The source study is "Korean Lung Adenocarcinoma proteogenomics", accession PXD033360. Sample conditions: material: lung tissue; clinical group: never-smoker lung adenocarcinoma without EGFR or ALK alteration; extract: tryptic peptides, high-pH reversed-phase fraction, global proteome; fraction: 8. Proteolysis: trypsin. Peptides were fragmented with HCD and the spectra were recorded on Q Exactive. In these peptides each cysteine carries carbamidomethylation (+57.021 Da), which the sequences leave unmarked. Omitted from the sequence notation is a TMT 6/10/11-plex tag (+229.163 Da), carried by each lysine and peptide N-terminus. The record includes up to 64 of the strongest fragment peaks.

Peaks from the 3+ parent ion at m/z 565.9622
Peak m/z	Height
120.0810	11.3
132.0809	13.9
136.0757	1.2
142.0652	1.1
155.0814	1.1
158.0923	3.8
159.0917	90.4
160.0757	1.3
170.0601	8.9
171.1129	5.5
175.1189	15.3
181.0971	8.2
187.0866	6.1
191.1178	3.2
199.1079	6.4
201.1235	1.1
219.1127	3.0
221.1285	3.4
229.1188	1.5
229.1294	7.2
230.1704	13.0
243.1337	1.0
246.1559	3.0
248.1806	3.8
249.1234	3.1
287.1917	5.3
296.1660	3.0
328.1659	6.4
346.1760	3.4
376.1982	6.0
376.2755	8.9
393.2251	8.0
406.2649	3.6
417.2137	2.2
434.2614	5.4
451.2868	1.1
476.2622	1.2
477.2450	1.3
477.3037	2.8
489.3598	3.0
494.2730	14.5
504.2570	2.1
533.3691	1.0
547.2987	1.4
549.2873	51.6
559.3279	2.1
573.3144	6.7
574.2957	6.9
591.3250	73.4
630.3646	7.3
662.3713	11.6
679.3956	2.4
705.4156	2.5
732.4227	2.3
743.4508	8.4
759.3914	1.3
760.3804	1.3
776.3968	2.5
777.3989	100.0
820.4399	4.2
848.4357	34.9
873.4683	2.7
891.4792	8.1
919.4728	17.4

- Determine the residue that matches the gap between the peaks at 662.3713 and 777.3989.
  Here the gap is 115.0276, a match for aspartate (D) with its residue mass of 115.0269.

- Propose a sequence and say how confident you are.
  GFDLDAAWPTFAR (99%)

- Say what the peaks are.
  {"imm. F": 120.0810, "y1-NH3": 158.0923, "imm. W": 159.0917, "internal PT-CO": 171.1129, "y1": 175.1189, "internal PT-H2O": 181.0971, "internal FA-CO": 191.1178, "internal PT": 199.1079, "internal DL-CO": 201.1235, "internal FA": 219.1127, "internal TF-CO": 221.1285, "internal DL": 229.1188, "y2-NH3": 229.1294, "whole tag": 230.1704, "y2": 246.1559, "internal TF": 249.1234, "b1": 287.1917, "y5^2": 296.1660, "internal PTF-H2O": 328.1659, "internal PTF": 346.1760, "y3-NH3": 376.1982, "y3": 393.2251, "a2": 406.2649, "internal PTFA": 417.2137, "b2": 434.2614, "y4-H2O": 476.2622, "y4-NH3": 477.2450, "y4": 494.2730, "b3": 549.2873, "y5-H2O": 573.3144, "y10^2": 574.2957, "y5": 591.3250, "b4": 662.3713, "b5-H2O": 759.3914, "y6-NH3": 760.3804, "b5": 777.3989, "a6": 820.4399, "b6": 848.4357, "a7": 891.4792, "b7": 919.4728}